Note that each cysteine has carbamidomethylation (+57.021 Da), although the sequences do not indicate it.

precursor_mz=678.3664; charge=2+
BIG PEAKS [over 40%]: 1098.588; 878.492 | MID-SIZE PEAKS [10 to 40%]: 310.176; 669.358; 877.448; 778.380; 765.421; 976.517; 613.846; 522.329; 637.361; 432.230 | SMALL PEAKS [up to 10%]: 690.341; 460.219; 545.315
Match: EKGYLQDLVYK
Estimated probability: 0.99
Bond coverage: 7 of 10
Measured neutral mass: 1354.718 Da
Ion assignments: 1098.588 -> y9, 878.492 -> y7, 310.176 -> y2, 669.358 -> p-H2O++, 765.421 -> y6, 613.846 -> y10++, 522.329 -> y4, 637.361 -> y5, 460.219 -> b4-H2O

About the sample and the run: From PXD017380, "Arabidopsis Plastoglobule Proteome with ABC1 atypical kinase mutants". The analysed material came from Arabidopsis thaliana. Sample details: strain: Col-0; time: 2.5 weeks growth; medium: soil, 16 hour photoperiod. Digestion protease: trypsin. Measured on Q Exactive.